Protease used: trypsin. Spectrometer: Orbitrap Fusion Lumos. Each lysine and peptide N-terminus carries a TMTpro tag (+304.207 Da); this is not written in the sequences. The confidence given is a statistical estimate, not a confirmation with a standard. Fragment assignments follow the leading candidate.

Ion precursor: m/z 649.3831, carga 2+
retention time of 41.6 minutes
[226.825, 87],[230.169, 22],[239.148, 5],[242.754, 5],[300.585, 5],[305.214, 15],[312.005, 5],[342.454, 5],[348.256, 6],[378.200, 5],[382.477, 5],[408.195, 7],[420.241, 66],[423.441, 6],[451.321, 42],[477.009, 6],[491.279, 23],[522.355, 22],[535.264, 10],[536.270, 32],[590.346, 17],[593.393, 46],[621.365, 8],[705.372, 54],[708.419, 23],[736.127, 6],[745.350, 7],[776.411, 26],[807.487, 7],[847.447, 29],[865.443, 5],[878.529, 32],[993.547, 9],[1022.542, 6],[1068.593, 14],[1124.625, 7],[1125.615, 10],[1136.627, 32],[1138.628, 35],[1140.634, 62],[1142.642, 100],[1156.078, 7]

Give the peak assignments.
305.214 cleaved tag, 420.241 b1, 451.321 y1, 491.279 b2, 522.355 y2, 590.346 b3, 593.393 y3, 705.372 b4, 708.419 y4, 776.411 b5, 807.487 y5, 847.447 b6, 878.529 y6

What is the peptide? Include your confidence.
N(+0.98)AVDAAK
Confidence: 99%

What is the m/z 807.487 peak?
The peak at m/z 807.487 is assigned to y5, which represents the last 5 residues (VDAAK), charge 1+.

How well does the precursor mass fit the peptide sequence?
Calc. m/z 649.3840, error -1.4 ppm.

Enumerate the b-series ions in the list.
b1, b2, b3, b4, b5 and b6.